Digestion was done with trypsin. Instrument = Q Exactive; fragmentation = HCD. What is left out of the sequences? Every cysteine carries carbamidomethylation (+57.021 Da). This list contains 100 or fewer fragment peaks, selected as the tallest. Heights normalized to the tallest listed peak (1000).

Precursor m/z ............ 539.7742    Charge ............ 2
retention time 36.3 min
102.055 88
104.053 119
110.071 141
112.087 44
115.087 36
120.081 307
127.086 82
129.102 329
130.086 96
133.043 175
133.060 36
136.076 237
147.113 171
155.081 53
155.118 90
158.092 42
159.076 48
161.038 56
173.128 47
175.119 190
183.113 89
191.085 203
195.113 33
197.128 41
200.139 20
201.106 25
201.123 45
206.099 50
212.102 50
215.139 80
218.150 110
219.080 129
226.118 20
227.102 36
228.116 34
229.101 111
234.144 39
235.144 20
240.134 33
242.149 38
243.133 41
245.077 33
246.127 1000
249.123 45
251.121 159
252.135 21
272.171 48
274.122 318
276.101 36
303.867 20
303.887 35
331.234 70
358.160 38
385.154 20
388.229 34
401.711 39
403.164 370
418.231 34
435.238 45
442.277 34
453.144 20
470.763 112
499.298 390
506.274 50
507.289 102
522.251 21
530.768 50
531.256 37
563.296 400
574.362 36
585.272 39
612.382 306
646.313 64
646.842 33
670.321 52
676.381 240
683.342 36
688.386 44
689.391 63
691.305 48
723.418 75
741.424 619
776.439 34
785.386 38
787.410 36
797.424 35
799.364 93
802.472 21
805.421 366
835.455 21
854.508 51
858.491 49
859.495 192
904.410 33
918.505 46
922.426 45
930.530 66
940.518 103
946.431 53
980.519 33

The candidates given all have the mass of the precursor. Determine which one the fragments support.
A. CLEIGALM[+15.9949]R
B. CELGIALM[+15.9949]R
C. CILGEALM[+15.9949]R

CLEIGALM[+15.9949]R, listed as A. For the b and y ions, the match counts are 9 for A, 7 for B and 7 for C.

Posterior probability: 0.99
Identified fragments:
* 102.06 = immonium E
* 104.05 = immonium M
* 112.09 = immonium R-17
* 133.04 = a1
* 158.09 = y1-17
* 175.12 = y1
* 242.15 = int. IGA
* 246.13 = a2
* 274.12 = b2
* 385.15 = b3-18
* 403.16 = b3
* 435.24 = y3
* 442.28 = y4-64
* 499.30 = y5-64
* 506.27 = y4
* 530.77 = parent-18(2+)
* 531.26 = parent-17(2+)
* 563.30 = y5
* 612.38 = y6-64
* 676.38 = y6
* 741.42 = y7-64
* 787.41 = y7-18
* 805.42 = y7
* 854.51 = y8-64
* 918.51 = y8